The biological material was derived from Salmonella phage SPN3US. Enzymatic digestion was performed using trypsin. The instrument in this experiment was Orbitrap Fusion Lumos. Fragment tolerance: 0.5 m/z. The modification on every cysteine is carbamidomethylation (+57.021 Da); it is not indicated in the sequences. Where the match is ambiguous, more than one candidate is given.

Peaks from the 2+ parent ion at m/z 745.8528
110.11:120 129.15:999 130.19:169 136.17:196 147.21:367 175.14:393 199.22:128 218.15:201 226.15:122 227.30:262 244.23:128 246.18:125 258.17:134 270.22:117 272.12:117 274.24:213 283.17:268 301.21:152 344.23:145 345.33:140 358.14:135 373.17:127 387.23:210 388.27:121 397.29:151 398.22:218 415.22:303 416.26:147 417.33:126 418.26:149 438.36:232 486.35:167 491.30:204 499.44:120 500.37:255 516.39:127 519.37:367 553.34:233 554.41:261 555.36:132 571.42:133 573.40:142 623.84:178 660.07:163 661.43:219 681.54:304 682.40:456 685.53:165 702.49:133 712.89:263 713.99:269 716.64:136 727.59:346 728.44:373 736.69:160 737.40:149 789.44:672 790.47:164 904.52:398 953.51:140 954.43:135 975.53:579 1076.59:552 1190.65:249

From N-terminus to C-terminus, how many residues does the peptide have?
The peptide has 15 residues.

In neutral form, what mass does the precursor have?
Mass (neutral) 1489.691 Da, computed as (m/z − 1.00728) × 2.

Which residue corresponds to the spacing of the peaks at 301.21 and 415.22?
Observed 114.01, residue mass 114.04, matched to asparagine (N).

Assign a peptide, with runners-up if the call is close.
GDKNTADGAAVNAMR 99%

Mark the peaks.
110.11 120 unassigned
129.15 999 unassigned
130.19 169 unassigned
136.17 196 unassigned
147.21 367 unassigned
175.14 393 y1
199.22 128 unassigned
218.15 201 unassigned
226.15 122 unassigned
227.30 262 unassigned
244.23 128 unassigned
246.18 125 unassigned
258.17 134 unassigned
270.22 117 unassigned
272.12 117 unassigned
274.24 213 unassigned
283.17 268 b3-H2O
301.21 152 b3
344.23 145 unassigned
345.33 140 unassigned
358.14 135 unassigned
373.17 127 unassigned
387.23 210 a4
388.27 121 unassigned
397.29 151 b4-H2O
398.22 218 b4-NH3
415.22 303 b4
416.26 147 unassigned
417.33 126 unassigned
418.26 149 unassigned
438.36 232 unassigned
486.35 167 unassigned
491.30 204 y4
499.44 120 unassigned
500.37 255 unassigned
516.39 127 b5
519.37 367 unassigned
553.34 233 unassigned
554.41 261 unassigned
555.36 132 unassigned
571.42 133 unassigned
573.40 142 unassigned
623.84 178 unassigned
660.07 163 y13++
661.43 219 y6
681.54 304 unassigned
682.40 456 unassigned
685.53 165 unassigned
702.49 133 b7
712.89 263 unassigned
713.99 269 unassigned
716.64 136 unassigned
727.59 346 unassigned
728.44 373 unassigned
736.69 160 unassigned
737.40 149 unassigned
789.44 672 y8
790.47 164 y8 isotope
904.52 398 y9
953.51 140 unassigned
954.43 135 unassigned
975.53 579 y10
1076.59 552 y11
1190.65 249 y12

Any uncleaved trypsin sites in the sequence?
1 left uncut: after K3.